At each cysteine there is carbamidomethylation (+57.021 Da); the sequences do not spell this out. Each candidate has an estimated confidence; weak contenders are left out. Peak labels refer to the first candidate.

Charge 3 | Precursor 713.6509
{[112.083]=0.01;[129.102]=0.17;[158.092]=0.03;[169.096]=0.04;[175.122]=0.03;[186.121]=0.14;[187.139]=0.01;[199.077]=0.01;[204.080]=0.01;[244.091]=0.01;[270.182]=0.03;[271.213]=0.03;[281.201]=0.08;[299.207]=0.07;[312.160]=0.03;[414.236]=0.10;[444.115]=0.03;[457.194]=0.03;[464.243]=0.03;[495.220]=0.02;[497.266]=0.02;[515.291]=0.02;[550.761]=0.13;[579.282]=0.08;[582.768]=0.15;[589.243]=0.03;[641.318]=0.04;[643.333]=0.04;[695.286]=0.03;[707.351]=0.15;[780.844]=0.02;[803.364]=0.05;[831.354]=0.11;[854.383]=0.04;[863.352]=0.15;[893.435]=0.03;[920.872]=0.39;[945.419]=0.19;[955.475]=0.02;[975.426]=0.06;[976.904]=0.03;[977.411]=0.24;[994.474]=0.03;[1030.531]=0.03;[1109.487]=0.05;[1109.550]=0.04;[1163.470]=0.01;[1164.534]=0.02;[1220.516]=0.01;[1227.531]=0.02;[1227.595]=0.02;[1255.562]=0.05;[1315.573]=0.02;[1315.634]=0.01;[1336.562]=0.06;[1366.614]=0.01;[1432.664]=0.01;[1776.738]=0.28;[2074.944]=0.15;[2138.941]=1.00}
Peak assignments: 158.092 [y1-NH3]; 169.096 [b2-NH3]; 175.122 [y1]; 186.121 [b2]; 271.213 [a3]; 281.201 [b3-H2O]; 299.207 [b3]; 414.236 [b4]; 497.266 [b5-H2O]; 515.291 [b5]; 582.768 [y10²⁺]; 589.243 [y4-NH3]; 803.364 [b7]; 831.354 [y15-CH4SO²⁺]; 863.352 [y15²⁺]; 920.872 [y16²⁺]; 945.419 [y17-CH4SO²⁺]; 975.426 [b9]; 977.411 [y17²⁺]; 1164.534 [y10]; 1255.562 [b13-H2O]; 1336.562 [y12]; 1776.738 [y16-CH4SO]; 2138.941 [p]
Best hit: GKIDTCQGDSGGPLM[Oxidation]CRDR - 90%
PTMs: oxidation on M15; Precursor mass error: +0.3 ppm; Cleavages seen: 7 of 18; Measured neutral mass: 2137.931 Da; Order not shown by the fragments: G1-K2, C6-Q7, G8-D9, S10-D18

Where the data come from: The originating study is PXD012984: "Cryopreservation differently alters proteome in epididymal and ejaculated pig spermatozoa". The sample was sourced from Sus scrofa domesticus. The sample: material: spermatozoa. The protease used was trypsin. The instrument used was TripleTOF 5600.